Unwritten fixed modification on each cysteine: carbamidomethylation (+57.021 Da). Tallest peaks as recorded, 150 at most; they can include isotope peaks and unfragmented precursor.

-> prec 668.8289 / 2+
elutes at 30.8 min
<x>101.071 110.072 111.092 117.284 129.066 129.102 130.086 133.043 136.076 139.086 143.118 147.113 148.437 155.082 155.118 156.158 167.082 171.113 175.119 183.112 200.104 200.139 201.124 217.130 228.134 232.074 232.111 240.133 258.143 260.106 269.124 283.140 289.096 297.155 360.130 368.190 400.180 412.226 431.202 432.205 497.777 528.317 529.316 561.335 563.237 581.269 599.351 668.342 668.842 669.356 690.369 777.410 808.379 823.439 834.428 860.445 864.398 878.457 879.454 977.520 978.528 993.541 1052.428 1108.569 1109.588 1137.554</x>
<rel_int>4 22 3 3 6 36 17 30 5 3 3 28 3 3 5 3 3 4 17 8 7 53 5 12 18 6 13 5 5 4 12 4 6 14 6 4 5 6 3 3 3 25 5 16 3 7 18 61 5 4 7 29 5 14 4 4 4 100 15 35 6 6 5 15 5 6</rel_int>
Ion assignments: y1 +R = 175.119 | y5 = 561.335 | y6 +E = 690.369 | y7 +S = 777.410 | y8 +T = 878.457 | y9 +V = 977.520 | y10 +C = 1137.554 | b2 +AG = 129.066 | b3 +A = 200.104 | b4 +C = 360.130 | y8-H2O = 860.445 | a2 = 101.071 | internal GAC = 289.096 | C(cam) immonium = 133.043 | y8 M+1 = 879.454 | y9 M+1 = 978.528
Possible identities:
#1 AGACVTSESTVVR [0.99]
Molecular formula: C53H93N17O21S | Theoretical neutral mass: 1335.6453 Da | Matched intensity: 37% | Bonds covered: 8 of 12 | Stretches of unproven order: A1-G2, S9-V12
Probable co-eluting peptide: NLDGISHAPNAVK, 2+, precursor 668.36. Ions: y1 = 147.113 | b2 = 228.134 | b4 = 400.180 | y5 = 528.317 | y6 = 599.351 | y8 = 823.439 | y10 = 993.541 | y11 = 1108.569

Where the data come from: The sample was taken from Homo sapiens. The sample: run type: fraction series; material: kidney cortex biopsy, pooled; fraction: gel slice 11. The digestion used trypsin. Recorded on Q Exactive HF.